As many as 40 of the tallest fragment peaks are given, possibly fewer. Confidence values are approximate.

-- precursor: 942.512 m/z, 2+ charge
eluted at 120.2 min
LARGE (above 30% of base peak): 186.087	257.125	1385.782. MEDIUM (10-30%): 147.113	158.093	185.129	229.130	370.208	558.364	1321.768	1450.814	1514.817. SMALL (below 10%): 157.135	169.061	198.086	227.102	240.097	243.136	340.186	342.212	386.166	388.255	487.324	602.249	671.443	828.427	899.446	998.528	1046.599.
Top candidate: NAAIEPEIM(+15.99)DLIAVLQK
Certainty: 99%
Modifications: oxidation on M9 | Formula: C83H142N20O27S | Bond coverage: 10 of 16 | Precursor neutral mass: 1883.009 Da | Stretches of unproven order: N1-A2, P6-I8, M9-L11, L15-Q16
Assigned peaks: 147.113 -> y(1), 157.135 -> int AI-CO, 158.093 -> a(2), 169.061 -> b(2)-NH3, 185.129 -> int AI, 186.087 -> b(2), 227.102 -> int EP, 229.130 -> a(3), 240.097 -> b(3)-NH3, 243.136 -> int IE, 257.125 -> b(3), 340.186 -> int IEP, 342.212 -> a(4), 370.208 -> b(4), 388.255 -> y(3), 487.324 -> y(4), 558.364 -> y(5), 602.249 -> int PEIM(+15.99)D, 671.443 -> y(6), 1046.599 -> y(9), 1321.768 -> y(12)-CH4SO, 1385.782 -> y(12), 1450.814 -> y(13)-CH4SO, 1514.817 -> y(13)

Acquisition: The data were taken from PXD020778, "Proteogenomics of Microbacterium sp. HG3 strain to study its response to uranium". The sample was obtained from Microbacterium sp. Sample conditions: strain: HG3. Enzyme used for proteolysis: trypsin. The experiment used Q Exactive HF as its mass spectrometer.